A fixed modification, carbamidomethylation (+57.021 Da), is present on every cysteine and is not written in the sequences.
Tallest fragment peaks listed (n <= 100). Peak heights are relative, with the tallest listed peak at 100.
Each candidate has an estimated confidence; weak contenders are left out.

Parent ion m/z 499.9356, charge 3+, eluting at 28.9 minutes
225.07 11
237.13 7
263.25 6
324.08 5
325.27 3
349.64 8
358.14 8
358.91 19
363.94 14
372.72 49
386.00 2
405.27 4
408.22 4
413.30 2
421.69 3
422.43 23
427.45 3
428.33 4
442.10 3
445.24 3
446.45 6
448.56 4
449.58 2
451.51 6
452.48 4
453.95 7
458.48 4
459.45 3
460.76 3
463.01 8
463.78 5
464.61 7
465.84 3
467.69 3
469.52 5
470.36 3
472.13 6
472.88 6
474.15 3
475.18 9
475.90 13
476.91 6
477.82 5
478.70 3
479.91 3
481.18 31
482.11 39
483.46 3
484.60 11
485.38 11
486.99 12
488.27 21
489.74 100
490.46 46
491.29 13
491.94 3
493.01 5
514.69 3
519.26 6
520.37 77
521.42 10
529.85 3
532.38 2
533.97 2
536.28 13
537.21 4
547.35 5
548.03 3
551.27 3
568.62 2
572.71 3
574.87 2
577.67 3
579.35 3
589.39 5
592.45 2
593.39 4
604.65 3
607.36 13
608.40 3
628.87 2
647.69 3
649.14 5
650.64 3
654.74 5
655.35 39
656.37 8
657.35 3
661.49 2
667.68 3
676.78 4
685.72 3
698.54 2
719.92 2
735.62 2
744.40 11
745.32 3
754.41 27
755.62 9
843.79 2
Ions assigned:
y6 655.35
y7 754.41
y9 2+ 489.74
b3 405.27
b4 520.37
b5 607.36
b6 744.40
b6 2+ 372.72
b7 2+ 422.43
b6-H2O 2+ 363.94
b4 isotope 521.42
b5 isotope 608.40
y6 isotope 656.37
b6 isotope 745.32
Proposed peptide: R(+6)LEDSHVLMNSGK(+6) (0.95)
Formula: C49[13C]12H104N20O21S
Cleavages seen: 5 of 12
Neutral mass: 1496.785 Da
Order not shown by the fragments: R1-E3, L8-K13

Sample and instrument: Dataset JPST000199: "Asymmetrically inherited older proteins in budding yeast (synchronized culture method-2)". The sample originates from Saccharomyces cerevisiae. The sample: run type: fraction series; material: mother cells; time: one synchronized cell cycle from virgin G1 cells; fraction: 15. The proteins underwent trypsin digestion. Analysis was carried out on LTQ Orbitrap. Fragment tolerance: 0.5 m/z.